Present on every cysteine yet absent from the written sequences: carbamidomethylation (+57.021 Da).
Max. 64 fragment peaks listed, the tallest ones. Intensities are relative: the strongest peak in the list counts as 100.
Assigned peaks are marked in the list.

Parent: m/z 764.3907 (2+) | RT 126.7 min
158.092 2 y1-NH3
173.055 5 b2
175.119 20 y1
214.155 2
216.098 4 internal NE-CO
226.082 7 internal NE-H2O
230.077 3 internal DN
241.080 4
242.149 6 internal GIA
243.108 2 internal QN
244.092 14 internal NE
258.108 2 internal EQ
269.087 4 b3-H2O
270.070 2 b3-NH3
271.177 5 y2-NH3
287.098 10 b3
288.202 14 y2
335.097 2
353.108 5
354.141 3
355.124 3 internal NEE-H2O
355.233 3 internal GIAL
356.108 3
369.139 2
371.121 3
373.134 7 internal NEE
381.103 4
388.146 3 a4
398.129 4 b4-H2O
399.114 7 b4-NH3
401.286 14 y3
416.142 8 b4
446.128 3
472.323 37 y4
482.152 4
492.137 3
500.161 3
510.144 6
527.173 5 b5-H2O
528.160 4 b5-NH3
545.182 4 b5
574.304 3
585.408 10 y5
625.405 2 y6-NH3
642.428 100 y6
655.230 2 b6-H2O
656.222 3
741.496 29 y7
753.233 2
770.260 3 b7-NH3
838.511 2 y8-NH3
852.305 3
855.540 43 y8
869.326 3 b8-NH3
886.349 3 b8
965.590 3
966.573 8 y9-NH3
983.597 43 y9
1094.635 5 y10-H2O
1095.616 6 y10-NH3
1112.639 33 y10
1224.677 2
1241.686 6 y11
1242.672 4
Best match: GDNEEQNVGIALLR (99%)
Modified residues: none
Monoisotopic mass: 1526.7689 Da
Precursor error: -1.3 ppm
Share of listed intensity explained: 88%
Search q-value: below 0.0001
Protein: Chaperonin GroEL (groEL, P30718)
Protein positions: 431-444
Taxon: Pseudomonas aeruginosa
Precursor neutral mass: 1526.767 Da
Order not fixed by the main ion series: G1-D2

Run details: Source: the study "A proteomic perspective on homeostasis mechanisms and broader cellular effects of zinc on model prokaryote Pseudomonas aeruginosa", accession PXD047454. Derived from Pseudomonas aeruginosa PAO1. Sample details: material: cells; medium: M9 minimal medium; time: 16 h (mid-log phase). Digestion protease: trypsin. Instrument: Q Exactive.